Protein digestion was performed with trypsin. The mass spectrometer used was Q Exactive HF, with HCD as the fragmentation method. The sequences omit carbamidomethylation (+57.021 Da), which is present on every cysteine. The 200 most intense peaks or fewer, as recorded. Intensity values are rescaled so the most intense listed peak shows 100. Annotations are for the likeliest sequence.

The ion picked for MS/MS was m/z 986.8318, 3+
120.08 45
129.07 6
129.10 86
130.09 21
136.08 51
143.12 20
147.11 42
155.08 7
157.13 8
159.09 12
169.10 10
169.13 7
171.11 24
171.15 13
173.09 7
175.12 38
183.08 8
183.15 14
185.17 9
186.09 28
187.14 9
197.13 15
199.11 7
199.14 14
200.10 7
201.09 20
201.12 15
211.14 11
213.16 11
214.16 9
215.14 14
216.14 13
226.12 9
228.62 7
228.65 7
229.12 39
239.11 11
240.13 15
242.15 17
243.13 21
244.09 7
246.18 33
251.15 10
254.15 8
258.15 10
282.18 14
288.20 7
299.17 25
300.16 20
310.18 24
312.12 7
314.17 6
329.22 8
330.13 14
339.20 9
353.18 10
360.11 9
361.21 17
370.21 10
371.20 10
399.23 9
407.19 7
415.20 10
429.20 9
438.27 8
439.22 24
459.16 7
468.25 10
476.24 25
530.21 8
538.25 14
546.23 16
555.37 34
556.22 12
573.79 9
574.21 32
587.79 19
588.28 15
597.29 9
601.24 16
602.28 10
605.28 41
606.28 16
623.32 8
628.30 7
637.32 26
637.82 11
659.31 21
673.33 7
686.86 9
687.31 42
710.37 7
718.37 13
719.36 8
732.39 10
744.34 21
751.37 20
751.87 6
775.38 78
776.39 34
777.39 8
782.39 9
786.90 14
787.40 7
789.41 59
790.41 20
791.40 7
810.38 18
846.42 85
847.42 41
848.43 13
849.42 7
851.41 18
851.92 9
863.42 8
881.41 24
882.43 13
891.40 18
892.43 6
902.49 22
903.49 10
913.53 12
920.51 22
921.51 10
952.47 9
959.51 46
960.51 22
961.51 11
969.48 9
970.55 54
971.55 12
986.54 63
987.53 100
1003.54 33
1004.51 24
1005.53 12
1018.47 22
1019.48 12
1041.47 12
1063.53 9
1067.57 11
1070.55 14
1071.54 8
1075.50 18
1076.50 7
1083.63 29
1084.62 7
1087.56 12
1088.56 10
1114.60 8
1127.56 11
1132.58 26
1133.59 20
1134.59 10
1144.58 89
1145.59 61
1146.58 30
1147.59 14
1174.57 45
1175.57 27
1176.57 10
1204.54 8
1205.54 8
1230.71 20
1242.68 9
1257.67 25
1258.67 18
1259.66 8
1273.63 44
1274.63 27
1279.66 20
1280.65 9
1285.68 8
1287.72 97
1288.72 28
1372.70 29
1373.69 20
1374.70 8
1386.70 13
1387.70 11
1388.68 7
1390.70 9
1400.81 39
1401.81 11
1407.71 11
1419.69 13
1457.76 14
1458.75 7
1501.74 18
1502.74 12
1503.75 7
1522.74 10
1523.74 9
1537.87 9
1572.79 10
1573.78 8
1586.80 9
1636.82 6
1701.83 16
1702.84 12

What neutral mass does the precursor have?
That works out to 2957.474 Da: (m/z − 1.00728) × 3.

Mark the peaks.
1144.58 (y11); 129.10 (y1-H2O); 846.42 (y8); 775.38 (y7); 1145.59 (y11 13C); 136.08 (imm. Y); 959.51 (y9); 1174.57 (b11); 1273.63 (b12); 147.11 (y1); 605.28 (y5); 847.42 (y8 13C); 229.12 (internal VE); 776.39 (y7 13C); 246.18 (y2); 1146.58 (y11 13C2); 1372.70 (b13); 186.09 (internal GQ); 1175.57 (b11 13C); 1274.63 (b12 13C); 637.32 (b12^2); 476.24 (y4); 299.17 (internal LGQ); 1257.67 (y12); 310.18 (b3); 439.22 (b4); 171.11 (internal LG); 881.41 (b8); 960.51 (y9 13C); 1018.47 (b9); 130.09 (y1-NH3); 243.13 (internal EL); 201.09 (internal EA); 143.12 (internal LG-CO); 751.37 (b14^2); 300.16 (internal VEA); 587.79 (b11^2); 810.38 (b7); 1075.50 (b10); 1258.67 (y12 13C); 1501.74 (b14); 851.41 (b16^2); 242.15 (internal QL); 361.21 (y3); 1701.83 (b16); 606.28 (y5 13C); 201.12 (internal VE-CO); 1147.59 (y11 13C3); 786.90 (b15^2); 330.13 (internal EAE); 538.25 (b10^2); 282.18 (a3); 1070.55 (y10-NH3); 215.14 (internal EL-CO); 1457.76 (y14); 199.14 (internal VV); 718.37 (y6); 848.43 (y8 13C2); 882.43 (b8 13C); 1386.70 (y13); 171.15 (internal VV-CO); 1019.48 (b9 13C); 1087.56 (y10); 1502.74 (b14 13C); 1702.84 (b16 13C); 1127.56 (y11-NH3); 961.51 (y9 13C2); 637.82 (b12^2 13C); 1387.70 (y13 13C); 1088.56 (y10 13C); 1572.79 (b15); 1176.57 (b11 13C2); 602.28 (b5); 370.21 (internal GQLA); 415.20 (y8-NH3^2); 214.16 (internal QL-CO); 429.20 (internal VEAE); 851.92 (b16^2 13C); 686.86 (b13^2); 399.23 (internal VVEA); 1586.80 (y15); 1071.54 (y10-NH3 13C); 183.08 (internal EA-H2O); 777.39 (y7 13C2); 863.42 (b8-H2O); 1573.78 (b15 13C); 312.12 (internal EAE-H2O); 787.40 (b15^2 13C); 628.30 (b12-H2O^2); 1076.50 (b10 13C); 1503.75 (b14 13C2); 173.09 (internal EA-CO); 314.17 (internal AEL); 129.07 (internal AG)

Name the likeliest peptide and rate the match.
[-17.0265]-QVVEYAHAHGVVVEAELGQLAGIEDDVK (confidence 99%)